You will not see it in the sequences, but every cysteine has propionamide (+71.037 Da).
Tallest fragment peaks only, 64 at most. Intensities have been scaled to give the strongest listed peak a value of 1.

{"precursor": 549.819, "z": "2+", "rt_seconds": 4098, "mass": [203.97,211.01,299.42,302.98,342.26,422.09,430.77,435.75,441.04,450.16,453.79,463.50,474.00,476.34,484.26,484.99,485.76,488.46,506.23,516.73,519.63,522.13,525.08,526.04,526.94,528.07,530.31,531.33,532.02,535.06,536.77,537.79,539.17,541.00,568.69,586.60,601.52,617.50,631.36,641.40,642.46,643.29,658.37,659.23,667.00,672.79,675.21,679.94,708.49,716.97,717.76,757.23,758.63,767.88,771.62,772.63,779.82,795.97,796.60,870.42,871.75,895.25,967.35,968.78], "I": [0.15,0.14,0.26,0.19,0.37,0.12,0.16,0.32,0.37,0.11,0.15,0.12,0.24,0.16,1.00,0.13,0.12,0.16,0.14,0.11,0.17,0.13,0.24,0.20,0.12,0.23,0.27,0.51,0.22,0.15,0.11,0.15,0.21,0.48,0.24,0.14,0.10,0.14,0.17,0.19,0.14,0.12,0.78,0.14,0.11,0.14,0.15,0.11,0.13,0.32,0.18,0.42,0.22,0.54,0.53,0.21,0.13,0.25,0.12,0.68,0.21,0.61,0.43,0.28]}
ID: MPLVQQVVGK
Certainty: 99%
Lower-ranked matches: none found
Monoisotopic mass: 1097.6267 Da
Matched intensity: 38%
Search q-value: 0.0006
Organism: Desulfovibrio falkowii
Neutral mass: 1097.623 Da
Residues the ladder does not order: Q6-V7, G9-K10
Peak assignments: [(203.97, "y2"), (211.01, "b2-H2O"), (302.98, "y3"), (435.75, "y8++"), (441.04, "b4"), (484.26, "y9++"), (530.31, "y5"), (541.00, "precursor-H2O++"), (658.37, "y6"), (659.23, "y6 iso1"), (757.23, "y7"), (870.42, "y8"), (895.25, "b8"), (967.35, "y9")]

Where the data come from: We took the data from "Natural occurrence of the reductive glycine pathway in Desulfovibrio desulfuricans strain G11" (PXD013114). Taxon: Desulfovibrio falkowii. The sample: strain: G11 (DSM 7057); material: cells; medium: heterotrophic (acetate/H2/CO2/sulphate); time: late exponential phase. Protein digestion was performed with trypsin. MS/MS on LTQ Orbitrap, fragmentation by CID. Expect fragment mass errors of up to 0.5 m/z.